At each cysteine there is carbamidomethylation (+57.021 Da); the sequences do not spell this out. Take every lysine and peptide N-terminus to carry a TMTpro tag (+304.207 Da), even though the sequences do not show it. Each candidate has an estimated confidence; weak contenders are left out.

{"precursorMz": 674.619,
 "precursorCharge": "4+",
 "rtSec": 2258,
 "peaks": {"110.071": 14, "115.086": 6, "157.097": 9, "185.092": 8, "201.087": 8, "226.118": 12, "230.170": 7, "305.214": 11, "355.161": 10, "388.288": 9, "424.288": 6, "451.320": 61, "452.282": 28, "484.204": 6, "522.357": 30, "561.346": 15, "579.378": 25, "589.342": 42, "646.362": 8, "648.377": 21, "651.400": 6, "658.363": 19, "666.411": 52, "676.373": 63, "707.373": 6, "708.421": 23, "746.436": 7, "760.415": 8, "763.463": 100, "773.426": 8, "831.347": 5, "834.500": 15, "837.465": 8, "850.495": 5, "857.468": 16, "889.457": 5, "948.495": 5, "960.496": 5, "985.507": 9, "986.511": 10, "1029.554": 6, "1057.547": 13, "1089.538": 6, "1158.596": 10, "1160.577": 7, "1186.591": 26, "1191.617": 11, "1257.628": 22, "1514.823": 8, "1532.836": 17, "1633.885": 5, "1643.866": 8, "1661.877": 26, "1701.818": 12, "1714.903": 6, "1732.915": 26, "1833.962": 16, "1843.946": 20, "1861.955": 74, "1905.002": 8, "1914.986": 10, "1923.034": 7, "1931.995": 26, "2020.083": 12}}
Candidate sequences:
  FHSPPDKDEAEAPSQK (confidence 99%)
Elemental formula: C101[13C]21H190N24[15N]6O37 | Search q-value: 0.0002 | Source protein: DNA repair protein XRCC1 (Xrcc1, Q9ESZ0) | Order not shown by the fragments: P5-D6, K7-D8
Fragment annotation:
- imm H, 110.071
- int SP-CO, 157.097
- int SP, 185.092
- int EA, 201.087
- whole tag, 305.214
- a1, 424.288
- y1, 451.320
- b1, 452.282
- a2, 561.346
- y2, 579.378
- b2, 589.342
- a3, 648.377
- b3-H2O, 658.363
- y3, 666.411
- b3, 676.373
- y4-NH3, 746.436
- int PDKD, 760.415
- y4, 763.463
- b4, 773.426
- y5, 834.500
- int PPDKD, 857.468
- int PDKDE, 889.457
- int PDKDEA, 960.496
- b6, 985.507
- int PPDKDE, 986.511
- b8-H2O, 1514.823
- b8, 1532.836
- a9, 1633.885
- b9-H2O, 1643.866
- b9, 1661.877
- b10-H2O, 1714.903
- b10, 1732.915
- a11, 1833.962
- b11-H2O, 1843.946
- b11, 1861.955
- b12-H2O, 1914.986
- y12, 1923.034
- y13, 2020.083

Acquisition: Organism(s): Rattus norvegicus. Proteins were digested with trypsin. Data were collected on Q Exactive HF.